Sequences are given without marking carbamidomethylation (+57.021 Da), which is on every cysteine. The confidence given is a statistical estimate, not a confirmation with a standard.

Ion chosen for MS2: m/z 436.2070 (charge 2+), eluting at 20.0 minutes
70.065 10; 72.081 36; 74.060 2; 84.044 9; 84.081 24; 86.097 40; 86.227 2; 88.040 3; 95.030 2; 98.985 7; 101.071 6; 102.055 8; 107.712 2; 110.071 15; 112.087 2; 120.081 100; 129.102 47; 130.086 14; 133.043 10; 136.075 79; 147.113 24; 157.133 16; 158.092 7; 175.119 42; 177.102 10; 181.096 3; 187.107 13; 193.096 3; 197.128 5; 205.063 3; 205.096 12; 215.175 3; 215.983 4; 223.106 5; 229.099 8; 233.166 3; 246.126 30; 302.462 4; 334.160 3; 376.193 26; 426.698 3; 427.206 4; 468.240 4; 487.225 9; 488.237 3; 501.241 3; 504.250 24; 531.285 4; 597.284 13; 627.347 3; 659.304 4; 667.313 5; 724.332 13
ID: FGYQSNR, almost certain
Molecular formula: C38H54N12O12
Source protein: alpha-glucosidase (100122024, A0A7M6W5M2)
Protein positions: 365-371
Precursor neutral mass: 870.399 Da
Ions assigned: Imm-F at 120.08; Imm-Y at 136.08; y1 at 175.12; y3 at 376.19; y4 at 504.25; y6 at 724.33; b2 at 205.10; a2 at 177.10; y4-NH3 at 487.23; Imm-Q-NH3 at 84.04; y1-NH3 at 158.09; Imm-Q at 101.07; y5 at 667.31; y5++ at 334.16; Imm-R-NH3 at 112.09

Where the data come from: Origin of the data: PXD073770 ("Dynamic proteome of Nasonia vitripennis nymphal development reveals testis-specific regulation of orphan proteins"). The sample comes from Nasonia vitripennis. Digestion enzyme: trypsin. Measured on Q Exactive HF.